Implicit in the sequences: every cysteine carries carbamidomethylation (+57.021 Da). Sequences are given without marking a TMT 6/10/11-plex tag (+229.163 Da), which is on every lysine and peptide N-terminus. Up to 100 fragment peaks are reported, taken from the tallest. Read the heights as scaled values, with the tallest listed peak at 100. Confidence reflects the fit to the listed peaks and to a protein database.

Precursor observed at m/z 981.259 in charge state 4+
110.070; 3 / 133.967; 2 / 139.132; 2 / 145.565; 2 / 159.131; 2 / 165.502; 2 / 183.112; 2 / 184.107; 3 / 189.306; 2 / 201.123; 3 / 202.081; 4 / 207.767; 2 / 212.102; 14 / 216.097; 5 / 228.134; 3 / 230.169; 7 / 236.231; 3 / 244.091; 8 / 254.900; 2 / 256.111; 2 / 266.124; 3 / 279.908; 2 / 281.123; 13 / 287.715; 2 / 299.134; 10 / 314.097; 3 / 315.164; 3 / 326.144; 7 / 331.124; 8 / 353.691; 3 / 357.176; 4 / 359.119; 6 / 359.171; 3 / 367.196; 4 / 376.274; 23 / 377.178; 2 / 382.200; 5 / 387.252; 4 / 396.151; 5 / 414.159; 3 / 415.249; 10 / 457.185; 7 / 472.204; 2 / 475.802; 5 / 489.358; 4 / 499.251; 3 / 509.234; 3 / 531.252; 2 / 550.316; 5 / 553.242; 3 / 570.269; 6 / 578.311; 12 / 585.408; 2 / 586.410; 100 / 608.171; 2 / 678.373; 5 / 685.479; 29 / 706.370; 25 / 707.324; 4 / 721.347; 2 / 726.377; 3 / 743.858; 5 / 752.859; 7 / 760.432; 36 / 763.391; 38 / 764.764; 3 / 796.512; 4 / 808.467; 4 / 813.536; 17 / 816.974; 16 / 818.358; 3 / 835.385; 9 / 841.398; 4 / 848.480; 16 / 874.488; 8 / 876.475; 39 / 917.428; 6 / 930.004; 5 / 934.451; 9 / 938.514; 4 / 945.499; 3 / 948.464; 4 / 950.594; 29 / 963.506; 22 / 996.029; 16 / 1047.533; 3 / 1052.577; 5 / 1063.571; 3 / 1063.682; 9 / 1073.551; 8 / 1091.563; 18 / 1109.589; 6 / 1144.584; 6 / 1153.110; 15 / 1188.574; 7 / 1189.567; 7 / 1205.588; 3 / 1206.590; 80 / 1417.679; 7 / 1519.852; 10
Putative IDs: {"GQYQGLSQDPNSLSNLDQDLPNNMIHQVPIK": "high"}
Elemental formula: C164[13C]8H275N45[15N]2O55S; Intensity explained: 87%; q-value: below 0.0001; Organism: Felis catus
Fragment assignments: 110.070 -> immonium H, 183.112 -> internal-LS-H2O, 184.107 -> internal-PN-CO, 201.123 -> internal-LS, 202.081 -> internal-NS, 212.102 -> internal-PN, 216.097 -> internal-SQ, 228.134 -> internal-NL, 230.169 -> intact tag, 244.091 -> internal-QD, 266.124 -> internal-HQ, 281.123 -> internal-PNS-H2O, 299.134 -> internal-PNS, 315.164 -> internal-NSL, 326.144 -> internal-PNN, 331.124 -> internal-SQD, 357.176 -> internal-LDQ, 359.119 -> internal-DQD, 359.171 -> internal-NMI, 376.274 -> y1, 387.252 -> a2, 414.159 -> internal-DPNS, 415.249 -> b2, 457.185 -> internal-PNNM, 472.204 -> internal-LDQD, 475.802 -> y6++, 489.358 -> y2, 499.251 -> internal-PNSLS, 550.316 -> a3, 570.269 -> internal-PNNMI, 578.311 -> b3, 586.410 -> y3, 678.373 -> a4, 685.479 -> y4, 706.370 -> b4, 707.324 -> internal-PNNMIH, 760.432 -> y11++, 763.391 -> b5, 796.512 -> y5-NH3, 808.467 -> y12-NH3++, 813.536 -> y5, 816.974 -> y12++, 848.480 -> a6, 874.488 -> y13++, 876.475 -> b6, 930.004 -> y14-NH3++, 938.514 -> y14++, 945.499 -> b7-H2O, 950.594 -> y6, 963.506 -> b7, 996.029 -> y15++, 1052.577 -> y16++, 1063.571 -> a8, 1063.682 -> y7, 1073.551 -> b8-H2O, 1091.563 -> b8, 1109.589 -> y17++, 1144.584 -> y18-NH3++, 1153.110 -> y18++, 1188.574 -> b9-H2O, 1189.567 -> b9-NH3, 1206.590 -> b9, 1417.679 -> b11, 1519.852 -> y11

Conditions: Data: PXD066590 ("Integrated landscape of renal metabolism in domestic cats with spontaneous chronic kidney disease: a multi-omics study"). Sample species: Felis catus. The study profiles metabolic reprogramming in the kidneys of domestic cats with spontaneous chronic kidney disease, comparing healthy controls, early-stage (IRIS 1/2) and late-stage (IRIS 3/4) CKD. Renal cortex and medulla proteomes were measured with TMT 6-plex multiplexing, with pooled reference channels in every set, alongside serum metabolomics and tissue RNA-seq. The sample: material: kidney cortex. Digestion enzyme: trypsin. Instrument of acquisition: Orbitrap Fusion Lumos.